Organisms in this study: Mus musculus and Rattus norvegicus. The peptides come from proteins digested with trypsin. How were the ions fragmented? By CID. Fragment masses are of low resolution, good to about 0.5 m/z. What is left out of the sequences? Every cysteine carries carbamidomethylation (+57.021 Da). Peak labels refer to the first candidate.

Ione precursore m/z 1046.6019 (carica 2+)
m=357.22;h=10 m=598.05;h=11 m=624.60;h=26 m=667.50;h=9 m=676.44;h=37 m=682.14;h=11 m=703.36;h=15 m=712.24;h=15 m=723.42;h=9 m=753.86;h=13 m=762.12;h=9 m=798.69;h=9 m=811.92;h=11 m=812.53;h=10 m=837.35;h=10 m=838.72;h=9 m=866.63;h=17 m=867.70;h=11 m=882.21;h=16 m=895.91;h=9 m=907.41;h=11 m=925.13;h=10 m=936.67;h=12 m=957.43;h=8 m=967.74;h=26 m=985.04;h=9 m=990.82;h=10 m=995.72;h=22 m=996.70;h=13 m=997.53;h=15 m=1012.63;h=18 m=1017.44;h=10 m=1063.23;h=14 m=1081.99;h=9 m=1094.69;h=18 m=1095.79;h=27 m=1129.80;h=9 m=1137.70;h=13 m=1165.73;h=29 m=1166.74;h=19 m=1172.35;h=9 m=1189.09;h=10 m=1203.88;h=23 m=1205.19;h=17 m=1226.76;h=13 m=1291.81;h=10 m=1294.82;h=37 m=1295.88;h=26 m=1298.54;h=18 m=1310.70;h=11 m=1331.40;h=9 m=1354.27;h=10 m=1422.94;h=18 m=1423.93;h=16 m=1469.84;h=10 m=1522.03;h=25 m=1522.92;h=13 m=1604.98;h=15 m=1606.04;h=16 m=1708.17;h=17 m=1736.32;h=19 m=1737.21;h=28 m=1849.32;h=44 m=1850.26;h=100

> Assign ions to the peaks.
357.22 → y3
624.60 → b6
676.44 → b13 2+
712.24 → b14 2+
798.69 → y8
838.72 → a8
866.63 → b8
867.70 → b8 M+1
967.74 → a9 or y18 2+
995.72 → b9
996.70 → b9 M+1
1094.69 → b10
1165.73 → b11
1166.74 → b11 M+1
1226.76 → y12
1294.82 → b12
1295.88 → b12 M+1
1422.94 → b14
1423.93 → b14 M+1
1522.03 → b15
1522.92 → b15 M+1
1604.98 → b16-H2O
1849.32 → b18

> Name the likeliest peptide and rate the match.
{"SAPVLRLEEVAEGAVTILPK": "very strong, 99%"}

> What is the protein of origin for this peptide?
Metabotropic glutamate receptor 4 (Grm4, Q68EF4, Mus musculus), residues 318 to 337 (other genes whose proteins hold it: 1).

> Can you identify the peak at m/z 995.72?
The ion observed at m/z 995.72 is b9. It represents the first 9 residues (SAPVLRLEE), charge 1+.